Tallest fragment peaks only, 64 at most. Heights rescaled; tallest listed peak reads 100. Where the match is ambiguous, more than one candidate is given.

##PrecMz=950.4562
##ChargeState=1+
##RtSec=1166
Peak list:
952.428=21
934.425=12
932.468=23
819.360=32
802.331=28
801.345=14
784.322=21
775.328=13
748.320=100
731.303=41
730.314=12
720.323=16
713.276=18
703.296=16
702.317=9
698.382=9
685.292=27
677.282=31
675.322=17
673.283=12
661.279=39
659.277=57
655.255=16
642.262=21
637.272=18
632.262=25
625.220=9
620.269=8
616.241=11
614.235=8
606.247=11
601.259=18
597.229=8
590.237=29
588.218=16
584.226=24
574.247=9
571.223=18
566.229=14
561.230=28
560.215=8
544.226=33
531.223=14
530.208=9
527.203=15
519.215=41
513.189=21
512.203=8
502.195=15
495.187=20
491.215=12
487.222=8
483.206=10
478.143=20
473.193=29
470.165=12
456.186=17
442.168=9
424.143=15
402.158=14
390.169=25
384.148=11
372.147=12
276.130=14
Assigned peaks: y7 at 675.32 | b2 +FQ at 276.13 | b3 +N at 390.17 | b4 +E at 519.22 | b5 +S at 606.25 | b6 +A at 677.28 | b7 +A at 748.32 | b8 +A at 819.36 | b4-NH3 at 502.20 | b6-H2O at 659.28 | b7-H2O at 730.31 | b7-NH3 at 731.30 | b8-H2O at 801.35 | b8-NH3 at 802.33 | a4 at 491.22 | a7 at 720.32 | int QNE at 372.15 | int NESA at 402.16
Rank 1: FQNESAAAL 99%
PTMs: none | Calculated mass: 949.4505 Da | Precursor error: -1.7 ppm | Matched intensity: 39% | Cleavages seen: 7 of 8 | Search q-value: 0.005 | Protein: Importin-9 (IPO9, Q96P70) | Position in protein: 413-421 | Protein's organism: Homo sapiens | Order not shown by the fragments: F1-Q2

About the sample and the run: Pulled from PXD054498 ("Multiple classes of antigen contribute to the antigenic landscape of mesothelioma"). Source organism: Homo sapiens. Recorded for this sample: material: pleural effusion cells; clinical group: epithelioid malignant pleural mesothelioma; extract: HLA class I peptides (W6/32 immunoprecipitation). Digestion protocol: none (no protease). These spectra were measured on Bruker Daltonics timsTOF series.